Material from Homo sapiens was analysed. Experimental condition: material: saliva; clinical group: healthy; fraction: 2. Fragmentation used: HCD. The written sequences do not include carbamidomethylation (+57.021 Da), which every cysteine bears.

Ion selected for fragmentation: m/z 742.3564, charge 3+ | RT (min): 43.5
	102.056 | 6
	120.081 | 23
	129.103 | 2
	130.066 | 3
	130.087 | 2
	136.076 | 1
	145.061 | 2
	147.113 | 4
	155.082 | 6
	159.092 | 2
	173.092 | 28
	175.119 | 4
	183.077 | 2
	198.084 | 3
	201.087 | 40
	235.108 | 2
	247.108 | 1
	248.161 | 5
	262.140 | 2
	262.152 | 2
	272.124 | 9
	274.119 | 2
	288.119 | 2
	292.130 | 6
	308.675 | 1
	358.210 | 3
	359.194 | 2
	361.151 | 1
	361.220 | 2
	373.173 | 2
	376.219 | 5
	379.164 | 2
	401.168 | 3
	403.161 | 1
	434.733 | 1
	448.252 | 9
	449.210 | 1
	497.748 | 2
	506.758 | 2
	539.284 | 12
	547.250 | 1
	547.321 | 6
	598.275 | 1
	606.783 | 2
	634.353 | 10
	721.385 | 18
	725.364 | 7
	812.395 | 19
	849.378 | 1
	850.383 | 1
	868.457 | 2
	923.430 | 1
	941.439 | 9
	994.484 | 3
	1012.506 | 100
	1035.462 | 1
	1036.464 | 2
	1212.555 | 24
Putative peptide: [Carbamyl]-EEIAQRSRAEAESWYQTK
Chance of being right: 90%
Not ruled out: none close
Modifications: carbamylation on the N-terminus | Theoretical neutral mass: 2224.0509 Da | Precursor error: -1.6 ppm | Explained intensity: 30% | Order not fixed by the main ion series: E1-R8, A9-A11
Assignments: 147.113 y1+ | 248.161 y2+ | 376.219 y3+ | 539.284 y4+ | 725.364 y5+ | 812.395 y6+ | 941.439 y7+ | 1212.555 y10+ | 606.783 y10++ | 129.103 y1-H2O+ | 130.087 y1-NH3+ | 358.210 y3-H2O+ | 359.194 y3-NH3+ | 923.430 y7-H2O+ | 145.061 a1+ | 272.124 internal AEA | 288.119 internal AES | 401.168 internal AEAE | 403.161 internal ESW | 102.056 imm E | 136.076 imm Y | 159.092 imm W